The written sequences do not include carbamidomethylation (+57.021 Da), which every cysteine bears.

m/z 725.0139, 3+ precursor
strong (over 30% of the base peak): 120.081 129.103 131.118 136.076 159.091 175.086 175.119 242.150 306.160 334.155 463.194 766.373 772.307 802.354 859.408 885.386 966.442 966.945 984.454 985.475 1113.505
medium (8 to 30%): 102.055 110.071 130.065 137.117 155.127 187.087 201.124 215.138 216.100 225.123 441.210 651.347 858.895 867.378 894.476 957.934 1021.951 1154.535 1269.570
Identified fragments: 102.055 = imm(E), 120.081 = imm(F), 136.076 = imm(Y), 175.119 = y1, 225.123 = b2-NH3, 242.150 = b2, 651.347 = y5, 766.373 = y6, 802.354 = y13++, 858.895 = y14++, 894.476 = y7, 957.934 = y16-NH3++, 966.442 = y16++, 966.945 = y16++ M+1, 1021.951 = y17-NH3++, 1154.535 = y9, 1269.570 = y10
Rank 1: IQNTLGNYDEMKDFLTDR [99%]
Modified residues: none; Formula: C93H145N25O33S; Species: Homo sapiens; Precursor neutral mass: 2172.020 Da; Residues the ladder does not order: I1-Q2, N3-T4, G6-Y8, E10-M11, F14-D17

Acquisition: The sample derives from Homo sapiens. Recorded for this sample: material: FFPE prostate tissue; extract: whole cell protein extract; method: super-SILAC spike-in, SAX fractionation, Q Exactive. Enzyme: trypsin. The spectra were recorded with HCD fragmentation.